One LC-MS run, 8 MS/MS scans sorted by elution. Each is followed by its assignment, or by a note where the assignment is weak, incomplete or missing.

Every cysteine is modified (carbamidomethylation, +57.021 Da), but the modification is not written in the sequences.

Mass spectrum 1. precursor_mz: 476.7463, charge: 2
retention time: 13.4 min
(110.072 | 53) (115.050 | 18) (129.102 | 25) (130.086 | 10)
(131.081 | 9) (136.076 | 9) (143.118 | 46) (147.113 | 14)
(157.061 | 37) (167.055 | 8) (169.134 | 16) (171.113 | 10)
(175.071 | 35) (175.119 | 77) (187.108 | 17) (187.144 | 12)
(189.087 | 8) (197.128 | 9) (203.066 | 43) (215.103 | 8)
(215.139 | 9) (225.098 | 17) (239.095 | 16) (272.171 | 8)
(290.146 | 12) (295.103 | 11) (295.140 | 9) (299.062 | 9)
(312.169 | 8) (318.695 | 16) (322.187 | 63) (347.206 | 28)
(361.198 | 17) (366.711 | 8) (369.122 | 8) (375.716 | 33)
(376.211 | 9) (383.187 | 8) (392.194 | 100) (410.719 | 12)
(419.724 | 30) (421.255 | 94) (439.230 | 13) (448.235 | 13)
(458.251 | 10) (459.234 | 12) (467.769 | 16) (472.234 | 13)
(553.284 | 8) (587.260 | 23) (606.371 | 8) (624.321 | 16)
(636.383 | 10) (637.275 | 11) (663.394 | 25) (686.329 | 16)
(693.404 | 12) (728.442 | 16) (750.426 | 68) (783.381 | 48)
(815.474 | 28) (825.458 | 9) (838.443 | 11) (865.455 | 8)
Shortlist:
  SDSK[GG]VFR, probability 99%
Molecular formula: C40H65N13O14 | Share of listed intensity explained: 33% | Taxon: Phaffia rhodozyma
Annotation: a2 (175.071); y1 (175.119); b2 (203.066); y2 (322.187); y5-H2O++ (366.711); y5++ (375.716); y3 (421.255); y4 (663.394); y5 (750.426); y6 (865.455)

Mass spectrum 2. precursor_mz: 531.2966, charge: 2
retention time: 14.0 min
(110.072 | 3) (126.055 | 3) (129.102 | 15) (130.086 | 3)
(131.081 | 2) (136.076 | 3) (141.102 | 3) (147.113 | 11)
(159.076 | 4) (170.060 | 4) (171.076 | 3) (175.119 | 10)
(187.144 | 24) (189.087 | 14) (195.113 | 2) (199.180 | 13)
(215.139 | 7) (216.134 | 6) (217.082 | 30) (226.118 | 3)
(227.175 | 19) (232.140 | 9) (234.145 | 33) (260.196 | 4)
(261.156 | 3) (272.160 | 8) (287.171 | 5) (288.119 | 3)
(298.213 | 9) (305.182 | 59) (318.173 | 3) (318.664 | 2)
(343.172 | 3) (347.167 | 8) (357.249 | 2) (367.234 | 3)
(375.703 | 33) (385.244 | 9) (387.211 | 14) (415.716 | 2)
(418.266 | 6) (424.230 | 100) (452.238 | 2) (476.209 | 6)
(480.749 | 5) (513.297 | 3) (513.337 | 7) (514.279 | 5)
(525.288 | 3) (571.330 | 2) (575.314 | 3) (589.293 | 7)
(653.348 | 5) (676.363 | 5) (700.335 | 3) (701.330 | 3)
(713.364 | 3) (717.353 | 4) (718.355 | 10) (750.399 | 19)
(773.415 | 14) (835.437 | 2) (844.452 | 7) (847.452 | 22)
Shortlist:
  TLPPQAHAAR, probability 95%
Molecular formula: C46H76N16O13 | Share of listed intensity explained: 36% | Taxon: Phaffia rhodozyma
Annotation: immonium H (110.072); y1 (175.119); a2 (187.144); b2 (215.139); y6-NH3++ (318.664); y7++ (375.703); y8-NH3++ (415.716); y8++ (424.230); y5 (525.288); y6 (653.348); y7 (750.399); y8 (847.452)

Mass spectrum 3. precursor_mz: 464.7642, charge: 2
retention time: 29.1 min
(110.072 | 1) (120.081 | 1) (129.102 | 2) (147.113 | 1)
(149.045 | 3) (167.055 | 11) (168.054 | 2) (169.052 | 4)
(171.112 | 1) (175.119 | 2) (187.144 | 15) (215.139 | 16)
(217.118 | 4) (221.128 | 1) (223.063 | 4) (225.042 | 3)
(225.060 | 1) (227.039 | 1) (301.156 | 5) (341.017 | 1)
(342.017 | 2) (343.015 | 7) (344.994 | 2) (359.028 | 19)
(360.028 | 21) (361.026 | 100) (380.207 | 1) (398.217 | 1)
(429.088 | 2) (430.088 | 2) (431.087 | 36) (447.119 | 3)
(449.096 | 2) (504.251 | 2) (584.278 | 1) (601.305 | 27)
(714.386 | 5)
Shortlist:
  TLIPNSQR, probability 98%
Molecular formula: C39H69N13O13 | Share of listed intensity explained: 23% | Taxon: Phaffia rhodozyma
Annotation: y1 (175.119); a2 (187.144); b2 (215.139); y5++ (301.156); y4 (504.251); y5-NH3 (584.278); y5 (601.305); y6 (714.386)

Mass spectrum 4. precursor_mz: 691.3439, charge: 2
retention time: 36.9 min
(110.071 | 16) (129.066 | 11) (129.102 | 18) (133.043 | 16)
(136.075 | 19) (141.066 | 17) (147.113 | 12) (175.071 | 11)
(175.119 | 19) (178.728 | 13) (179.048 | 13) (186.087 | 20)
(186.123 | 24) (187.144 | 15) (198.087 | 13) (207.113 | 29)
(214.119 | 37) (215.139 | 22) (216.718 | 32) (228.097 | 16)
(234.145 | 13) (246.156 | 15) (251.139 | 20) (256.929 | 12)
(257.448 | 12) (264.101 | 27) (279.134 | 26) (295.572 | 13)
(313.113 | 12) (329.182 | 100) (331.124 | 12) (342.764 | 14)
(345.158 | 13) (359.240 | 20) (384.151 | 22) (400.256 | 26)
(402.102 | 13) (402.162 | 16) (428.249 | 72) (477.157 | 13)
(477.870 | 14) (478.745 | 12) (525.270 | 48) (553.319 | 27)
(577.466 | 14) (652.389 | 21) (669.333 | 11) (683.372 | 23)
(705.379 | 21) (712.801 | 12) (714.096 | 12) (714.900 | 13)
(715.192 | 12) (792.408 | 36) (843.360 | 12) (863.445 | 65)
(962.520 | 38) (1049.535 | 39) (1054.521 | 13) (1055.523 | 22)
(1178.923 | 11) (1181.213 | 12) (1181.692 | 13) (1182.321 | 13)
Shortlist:
  SSSSAVASAETGLSK, probability 99%
Molecular formula: C55H96N16O25 | Share of listed intensity explained: 18% | Taxon: Phaffia rhodozyma
Annotation: y1-H2O (129.102); y1 (147.113); b2 (175.071); y2 (234.145); b4-H2O (331.124); b5-H2O (402.162); y7 (705.379); y8 (792.408); y9 (863.445); y10 (962.520)

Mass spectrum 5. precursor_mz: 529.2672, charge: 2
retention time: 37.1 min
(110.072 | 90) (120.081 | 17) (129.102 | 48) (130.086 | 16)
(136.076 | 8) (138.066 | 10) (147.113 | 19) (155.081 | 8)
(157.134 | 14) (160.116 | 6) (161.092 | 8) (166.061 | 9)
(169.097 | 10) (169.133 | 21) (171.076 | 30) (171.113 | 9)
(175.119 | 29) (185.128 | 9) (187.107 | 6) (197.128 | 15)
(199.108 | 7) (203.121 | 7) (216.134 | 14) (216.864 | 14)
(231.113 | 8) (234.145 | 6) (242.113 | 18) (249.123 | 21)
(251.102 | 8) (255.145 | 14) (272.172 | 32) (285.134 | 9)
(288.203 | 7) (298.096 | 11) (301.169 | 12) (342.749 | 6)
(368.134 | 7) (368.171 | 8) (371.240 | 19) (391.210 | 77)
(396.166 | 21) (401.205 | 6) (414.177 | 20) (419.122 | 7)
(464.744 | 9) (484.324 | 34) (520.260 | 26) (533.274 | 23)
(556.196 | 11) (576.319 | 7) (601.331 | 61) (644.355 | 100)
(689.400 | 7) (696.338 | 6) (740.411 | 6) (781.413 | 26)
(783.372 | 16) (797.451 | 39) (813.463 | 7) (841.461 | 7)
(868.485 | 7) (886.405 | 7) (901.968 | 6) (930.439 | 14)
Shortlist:
  EFHCIVPR, probability 99%
Molecular formula: C47H72N14O12S | Share of listed intensity explained: 52% | Taxon: Phaffia rhodozyma
Annotation: immonium H (110.072); immonium F (120.081); int. VP-CO (169.133); y1 (175.119); int. VP (197.128); a2 (249.123); y2-NH3 (255.145); y2 (272.172); int. FH (285.134); int. HC (298.096); y3 (371.240); y6++ (391.210); b3-H2O (396.166); b3 (414.177); y7++ (464.744); y4 (484.324); parent-H2O++ (520.260); b4-H2O (556.196); y5 (644.355); y6 (781.413)

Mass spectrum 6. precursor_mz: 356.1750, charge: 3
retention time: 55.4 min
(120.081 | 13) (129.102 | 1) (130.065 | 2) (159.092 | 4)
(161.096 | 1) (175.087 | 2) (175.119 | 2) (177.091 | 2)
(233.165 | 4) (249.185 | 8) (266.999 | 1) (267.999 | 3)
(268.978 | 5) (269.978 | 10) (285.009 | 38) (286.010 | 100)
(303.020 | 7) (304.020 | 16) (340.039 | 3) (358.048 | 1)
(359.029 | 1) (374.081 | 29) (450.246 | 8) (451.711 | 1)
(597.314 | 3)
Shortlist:
  FWNFHTSK, probability 60%
  something else, probability 40%
Annotation: immonium F (120.081); y1-H2O (129.102); y3-H2O++ (159.092); y7-NH3++ (451.711)

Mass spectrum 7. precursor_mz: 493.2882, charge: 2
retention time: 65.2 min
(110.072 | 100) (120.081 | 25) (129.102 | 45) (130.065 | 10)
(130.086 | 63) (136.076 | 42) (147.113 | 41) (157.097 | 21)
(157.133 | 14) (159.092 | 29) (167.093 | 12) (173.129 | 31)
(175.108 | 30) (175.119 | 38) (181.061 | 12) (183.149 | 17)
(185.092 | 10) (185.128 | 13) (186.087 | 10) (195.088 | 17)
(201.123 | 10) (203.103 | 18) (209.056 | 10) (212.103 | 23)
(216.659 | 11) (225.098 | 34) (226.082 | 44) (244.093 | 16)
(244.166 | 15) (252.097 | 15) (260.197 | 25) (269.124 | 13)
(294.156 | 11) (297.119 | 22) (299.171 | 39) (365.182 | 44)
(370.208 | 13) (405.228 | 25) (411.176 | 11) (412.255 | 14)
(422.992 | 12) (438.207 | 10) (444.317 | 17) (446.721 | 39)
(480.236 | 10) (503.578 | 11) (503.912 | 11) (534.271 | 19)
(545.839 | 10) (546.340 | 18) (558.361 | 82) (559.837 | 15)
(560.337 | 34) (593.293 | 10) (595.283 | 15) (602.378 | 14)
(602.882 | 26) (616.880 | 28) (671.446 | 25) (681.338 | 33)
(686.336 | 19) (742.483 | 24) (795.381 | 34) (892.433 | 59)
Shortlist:
  ENAINALIK, probability 99%
Molecular formula: C43H76N12O14 | Share of listed intensity explained: 31% | Taxon: Phaffia rhodozyma
Annotation: y1-H2O (129.102); y1-NH3 (130.086); y1 (147.113); b2-H2O (226.082); b2 (244.093); y2 (260.197); b3-H2O (297.119); int. NAI (299.171); int. AINA (370.208); int. INAL (412.255); y4 (444.317); y5 (558.361); b6-H2O (595.283); y6 (671.446); y7 (742.483)

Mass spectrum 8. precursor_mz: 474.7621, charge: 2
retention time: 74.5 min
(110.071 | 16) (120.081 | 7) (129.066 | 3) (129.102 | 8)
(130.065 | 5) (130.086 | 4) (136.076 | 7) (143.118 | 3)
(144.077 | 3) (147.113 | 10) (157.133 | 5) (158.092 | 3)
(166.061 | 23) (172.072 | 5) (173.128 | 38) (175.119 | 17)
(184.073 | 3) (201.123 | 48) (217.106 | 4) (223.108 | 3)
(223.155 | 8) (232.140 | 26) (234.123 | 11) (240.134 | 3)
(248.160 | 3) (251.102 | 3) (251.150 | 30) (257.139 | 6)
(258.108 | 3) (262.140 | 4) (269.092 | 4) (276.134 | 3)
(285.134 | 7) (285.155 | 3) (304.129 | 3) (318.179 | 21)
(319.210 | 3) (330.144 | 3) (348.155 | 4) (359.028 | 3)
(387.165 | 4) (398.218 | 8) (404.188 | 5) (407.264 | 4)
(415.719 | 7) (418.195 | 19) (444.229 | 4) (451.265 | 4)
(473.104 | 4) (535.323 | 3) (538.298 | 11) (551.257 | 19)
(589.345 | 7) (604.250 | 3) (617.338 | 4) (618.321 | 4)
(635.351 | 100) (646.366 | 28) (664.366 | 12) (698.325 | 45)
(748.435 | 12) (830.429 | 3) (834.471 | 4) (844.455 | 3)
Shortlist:
  NGLEQFLK, probability 90%
Molecular formula: C43H69N11O13 | Share of listed intensity explained: 9% | Taxon: Phaffia rhodozyma
Annotation: immonium F (120.081); y1-H2O (129.102); y1-NH3 (130.086); a2 (144.077); y1 (147.113); b2 (172.072); b3 (285.155); y3 (407.264); y4 (535.323); y5 (664.366); y7 (834.471)
Likely also present: SLIPSYIR, charge 2, m/z 474.78; its peaks: y1 (175.119); b2 (201.123); y3 (451.265); y4 (538.298); y5 (635.351); y6 (748.435)

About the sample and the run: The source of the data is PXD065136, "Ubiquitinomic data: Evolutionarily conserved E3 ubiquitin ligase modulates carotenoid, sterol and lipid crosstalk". Sample organism: Phaffia rhodozyma. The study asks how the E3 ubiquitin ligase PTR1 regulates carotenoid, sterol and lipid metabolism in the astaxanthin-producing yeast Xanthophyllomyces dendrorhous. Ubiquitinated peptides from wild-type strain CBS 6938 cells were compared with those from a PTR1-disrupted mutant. The sample: strain: CBS 6938; genotype: wild type; material: cells; time: 12 h culture; extract: K-ε-GG ubiquitin remnant peptide enrichment. Digest: trypsin. The fragmentation method was HCD, and the measurements were made on Q Exactive HF-X.